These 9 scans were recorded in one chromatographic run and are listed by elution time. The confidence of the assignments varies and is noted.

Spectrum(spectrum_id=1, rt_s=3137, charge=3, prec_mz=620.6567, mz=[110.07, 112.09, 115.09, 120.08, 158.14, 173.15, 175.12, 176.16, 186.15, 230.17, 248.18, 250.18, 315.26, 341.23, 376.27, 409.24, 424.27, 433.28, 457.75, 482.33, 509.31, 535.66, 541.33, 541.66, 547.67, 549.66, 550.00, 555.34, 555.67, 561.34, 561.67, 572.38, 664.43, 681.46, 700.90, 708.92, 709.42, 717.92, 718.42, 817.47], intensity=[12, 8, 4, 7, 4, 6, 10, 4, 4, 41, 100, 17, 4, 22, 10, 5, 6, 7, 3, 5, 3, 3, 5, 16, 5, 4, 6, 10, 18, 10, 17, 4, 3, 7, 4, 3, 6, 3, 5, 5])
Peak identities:
175.12,y1
250.18,b2^2
482.33,b2-NH3
315.26,a1
110.07,H immonium
112.09,R-NH3 immonium
120.08,F immonium
230.17,whole tag
Best hit: [TMT6plex]-LRLMDPQAC[Carbamidomethyl]SHFR 60%

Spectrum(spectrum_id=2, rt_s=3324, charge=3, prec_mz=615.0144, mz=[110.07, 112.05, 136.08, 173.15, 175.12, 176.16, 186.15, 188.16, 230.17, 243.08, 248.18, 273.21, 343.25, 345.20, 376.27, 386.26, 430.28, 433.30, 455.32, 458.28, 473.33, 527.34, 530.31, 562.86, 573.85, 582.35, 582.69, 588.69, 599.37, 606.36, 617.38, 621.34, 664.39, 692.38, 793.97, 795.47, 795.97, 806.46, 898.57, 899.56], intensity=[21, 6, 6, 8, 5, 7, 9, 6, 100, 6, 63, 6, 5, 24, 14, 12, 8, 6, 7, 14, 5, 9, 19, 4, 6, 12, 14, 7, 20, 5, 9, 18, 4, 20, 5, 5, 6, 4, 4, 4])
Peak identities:
376.27,y1
433.30,y2
345.20,b1
458.28,b2
621.34,b3
692.38,b4
573.85,b6^2
599.37,y4-H3PO4
527.34,y6-H3PO4^2
562.86,y7-H3PO4^2
430.28,a2
664.39,a4
582.35,p-H3PO4^3
136.08,Y immonium
230.17,whole tag
582.69,p-H3PO4^3 isotope
Best hit: [TMT6plex]-DLYAPK[TMT6plex]PS[Phospho]GK[TMT6plex] 99%

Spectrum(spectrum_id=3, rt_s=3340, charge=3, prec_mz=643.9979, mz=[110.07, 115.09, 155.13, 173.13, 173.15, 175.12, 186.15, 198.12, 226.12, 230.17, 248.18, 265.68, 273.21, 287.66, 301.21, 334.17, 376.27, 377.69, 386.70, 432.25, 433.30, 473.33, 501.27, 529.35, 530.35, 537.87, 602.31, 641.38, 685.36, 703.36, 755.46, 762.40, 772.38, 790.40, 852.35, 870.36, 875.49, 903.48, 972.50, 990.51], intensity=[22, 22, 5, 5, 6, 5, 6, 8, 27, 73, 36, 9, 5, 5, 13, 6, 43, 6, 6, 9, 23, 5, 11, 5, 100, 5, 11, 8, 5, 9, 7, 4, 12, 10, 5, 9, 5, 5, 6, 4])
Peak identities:
376.27,y1
433.30,y2
530.35,y3
265.68,y3^2
755.46,y5
301.21,b1
432.25,b2
641.38,y4-NH3
501.27,b3-H3PO4
602.31,b4-H3PO4
703.36,b5-H3PO4
790.40,b6-H3PO4
870.36,b6-H2O
903.48,b7-H3PO4
990.51,b8-H3PO4
273.21,a1
198.12,int. PQ-CO
226.12,int. PQ
230.17,whole tag
Best hit: [TMT6plex]-AMS[Phospho]TTSISSPQPGK[TMT6plex] 70%; else [TMT6plex]-AMST[Phospho]TSISSPQPGK[TMT6plex] 20%; else [TMT6plex]-AMSTT[Phospho]SISSPQPGK[TMT6plex] 5%

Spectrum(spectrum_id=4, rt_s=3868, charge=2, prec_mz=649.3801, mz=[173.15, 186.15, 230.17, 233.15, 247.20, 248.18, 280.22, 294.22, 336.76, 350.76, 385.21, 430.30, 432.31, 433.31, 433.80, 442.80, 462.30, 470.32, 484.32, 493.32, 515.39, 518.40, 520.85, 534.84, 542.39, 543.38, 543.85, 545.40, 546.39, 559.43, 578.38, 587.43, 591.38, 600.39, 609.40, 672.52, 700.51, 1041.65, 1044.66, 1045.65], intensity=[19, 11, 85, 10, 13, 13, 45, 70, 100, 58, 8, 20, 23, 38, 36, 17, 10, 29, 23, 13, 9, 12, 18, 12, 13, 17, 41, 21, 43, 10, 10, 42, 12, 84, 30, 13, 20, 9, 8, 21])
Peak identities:
233.15,y2
587.43,b1
700.51,b2
442.80,b4^2
433.80,b4-H2O^2
484.32,b5-H3PO4^2
534.84,b6-H3PO4^2
559.43,a1
672.52,a2
600.39,p-H3PO4^2
230.17,whole tag
Best hit: [TMT6plex]-K[TMT6plex]LPST[Phospho]TL 60%; else [TMT6plex]-K[TMT6plex]LPS[Phospho]TTL 35%

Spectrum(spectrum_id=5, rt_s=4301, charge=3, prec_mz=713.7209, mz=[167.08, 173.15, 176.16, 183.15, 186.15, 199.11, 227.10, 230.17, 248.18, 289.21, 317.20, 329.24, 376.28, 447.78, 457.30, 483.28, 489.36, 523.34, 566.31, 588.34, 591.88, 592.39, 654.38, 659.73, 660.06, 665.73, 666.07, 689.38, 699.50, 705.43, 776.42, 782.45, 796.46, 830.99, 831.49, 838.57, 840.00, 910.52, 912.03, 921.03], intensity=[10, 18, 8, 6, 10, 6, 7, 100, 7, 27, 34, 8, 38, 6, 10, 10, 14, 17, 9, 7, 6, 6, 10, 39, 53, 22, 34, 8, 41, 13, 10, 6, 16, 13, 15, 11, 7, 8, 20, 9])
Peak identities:
376.28,y1
489.36,y2
699.50,y4
317.20,b1
838.57,y5-NH3
483.28,b3-H3PO4
289.21,a1
230.17,whole tag
Best hit: [TMT6plex]-SPS[Phospho]M[Oxidation]PC[Carbamidomethyl]SVIRPILK[TMT6plex] 75%; else [TMT6plex]-SPSM[Oxidation]PC[Carbamidomethyl]S[Phospho]VIRPILK[TMT6plex] 10%

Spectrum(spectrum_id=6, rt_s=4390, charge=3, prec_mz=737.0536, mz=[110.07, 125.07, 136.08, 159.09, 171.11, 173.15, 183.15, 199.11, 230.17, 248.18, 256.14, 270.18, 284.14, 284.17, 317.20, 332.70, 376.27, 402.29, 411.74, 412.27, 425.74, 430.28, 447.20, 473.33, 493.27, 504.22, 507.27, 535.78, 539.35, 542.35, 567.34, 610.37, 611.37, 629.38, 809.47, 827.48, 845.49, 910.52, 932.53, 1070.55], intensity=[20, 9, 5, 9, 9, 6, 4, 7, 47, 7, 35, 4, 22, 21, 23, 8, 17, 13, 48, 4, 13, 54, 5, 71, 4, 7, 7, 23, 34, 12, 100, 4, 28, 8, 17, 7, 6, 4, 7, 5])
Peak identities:
376.27,y1
473.33,y2
317.20,b1
430.28,b2
567.34,b3
284.17,b3^2
332.70,b4^2
425.74,b5^2
507.27,b6^2
1070.55,b7
535.78,b7^2
542.35,y3-H3PO4
629.38,y4-H3PO4
827.48,y6-H3PO4
412.27,b2-H2O
402.29,a2
539.35,a3
171.11,int. GI
199.11,int. TP
256.14,int. PW-CO
284.14,int. PW
447.20,int. PWY
504.22,int. PWYG
110.07,H immonium
136.08,Y immonium
159.09,W immonium
230.17,whole tag
Best hit: [TMT6plex]-SLHPWYGITPTSS[Phospho]PK[TMT6plex] 55%; else [TMT6plex]-SLHPWYGIT[Phospho]PTSSPK[TMT6plex] 35%

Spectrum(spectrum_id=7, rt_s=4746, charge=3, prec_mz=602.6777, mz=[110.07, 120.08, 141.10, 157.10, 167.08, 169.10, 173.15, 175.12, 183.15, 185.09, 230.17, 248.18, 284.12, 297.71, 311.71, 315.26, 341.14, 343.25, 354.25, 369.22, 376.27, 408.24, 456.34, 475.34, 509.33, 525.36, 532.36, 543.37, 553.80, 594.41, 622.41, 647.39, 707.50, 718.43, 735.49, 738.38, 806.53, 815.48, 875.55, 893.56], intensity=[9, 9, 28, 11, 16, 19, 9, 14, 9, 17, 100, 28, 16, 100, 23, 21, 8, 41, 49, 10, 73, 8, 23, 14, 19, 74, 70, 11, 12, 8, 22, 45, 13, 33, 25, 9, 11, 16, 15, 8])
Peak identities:
376.27,y1
475.34,y2
532.36,y3
647.39,y4
718.43,y5
815.48,y6
408.24,y6^2
343.25,b1
456.34,b2
525.36,b3-H3PO4
622.41,b4-H3PO4
735.49,b5-H3PO4
806.53,b6-H3PO4
893.56,b7-H3PO4
315.26,a1
141.10,int. PA-CO
157.10,int. GV
167.08,int. SP-H2O
169.10,int. PA
185.09,int. SP
284.12,int. PAD
341.14,int. PADG
230.17,whole tag
Best hit: [TMT6plex]-LIS[Phospho]PLASPADGVK[TMT6plex] 99%

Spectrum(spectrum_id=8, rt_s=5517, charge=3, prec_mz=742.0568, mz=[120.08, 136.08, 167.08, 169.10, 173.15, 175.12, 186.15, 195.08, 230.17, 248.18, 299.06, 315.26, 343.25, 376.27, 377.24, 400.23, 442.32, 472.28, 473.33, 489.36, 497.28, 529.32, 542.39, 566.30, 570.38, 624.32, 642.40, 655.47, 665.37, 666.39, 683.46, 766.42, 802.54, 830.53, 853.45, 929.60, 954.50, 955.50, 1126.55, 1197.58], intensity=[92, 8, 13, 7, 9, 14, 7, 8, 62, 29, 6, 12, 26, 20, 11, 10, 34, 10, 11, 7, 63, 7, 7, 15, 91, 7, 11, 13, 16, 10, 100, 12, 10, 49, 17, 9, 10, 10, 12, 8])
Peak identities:
175.12,y1
400.23,y4
497.28,y5
343.25,b1
442.32,b2
570.38,b3
683.46,b4
830.53,b5
929.60,b6
566.30,y6-H3PO4
665.37,y7-H3PO4
766.42,y8-H3PO4
853.45,y9-H3PO4
954.50,y10-H3PO4
1126.55,y12-H3PO4
1197.58,y13-H3PO4
315.26,a1
542.39,a3
655.47,a4
802.54,a5
169.10,int. PA
120.08,F immonium
230.17,whole tag
955.50,y10-H3PO4 isotope
Best hit: [TMT6plex]-LVQLFVAGDTSTVS[Phospho]PPAGR 99%

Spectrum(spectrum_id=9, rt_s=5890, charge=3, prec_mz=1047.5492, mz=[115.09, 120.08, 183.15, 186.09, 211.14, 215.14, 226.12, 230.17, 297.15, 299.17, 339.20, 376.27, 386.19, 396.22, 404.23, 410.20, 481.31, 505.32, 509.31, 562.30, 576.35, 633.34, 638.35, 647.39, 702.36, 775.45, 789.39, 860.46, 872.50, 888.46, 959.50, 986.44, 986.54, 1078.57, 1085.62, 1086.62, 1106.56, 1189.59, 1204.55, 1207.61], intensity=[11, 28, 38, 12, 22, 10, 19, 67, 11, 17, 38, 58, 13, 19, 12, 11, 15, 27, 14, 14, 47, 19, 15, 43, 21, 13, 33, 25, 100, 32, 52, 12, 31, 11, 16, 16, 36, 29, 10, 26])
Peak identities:
376.27,y1
505.32,y2
576.35,y3
647.39,y4
775.45,y5
872.50,y6
986.54,y7
1085.62,y8
404.23,b2
562.30,b4
633.34,b5
986.44,b8
1204.55,b10
702.36,b6-H3PO4
789.39,b7-H3PO4
888.46,b8-H3PO4
959.50,b9-H3PO4
1106.56,b10-H3PO4
1207.61,b11-H3PO4
183.15,int. PL-CO
186.09,int. QG
211.14,int. PL
226.12,int. PQ
297.15,int. PQA
299.17,int. LQG
339.20,int. PLQ
396.22,int. PLQG
509.31,int. PLQGL
638.35,int. PLQGLE
120.08,F immonium
230.17,whole tag
1086.62,y8 isotope
Best hit: [TMT6plex]-SSGTAS[Phospho]SVAFTPLQGLEIVNPQAAEK[TMT6plex] 75%; else [TMT6plex]-SSGTASS[Phospho]VAFTPLQGLEIVNPQAAEK[TMT6plex] 20%

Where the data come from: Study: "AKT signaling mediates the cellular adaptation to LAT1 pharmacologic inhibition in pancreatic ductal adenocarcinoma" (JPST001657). Derived from Homo sapiens. The study asks how pancreatic cancer cells adapt to pharmacologic inhibition of the amino acid transporter LAT1. MIA PaCa-2 cells were treated with the LAT1 inhibitor JPH203, and a second experiment combined it with the AKT inhibitor MK-2206. Each experiment is one TMT-multiplexed set: the phosphoproteomics set was enriched by IMAC and run as several fractions, and the combination set was run as two runs. The digest was prepared with trypsin. Data were collected on Q Exactive.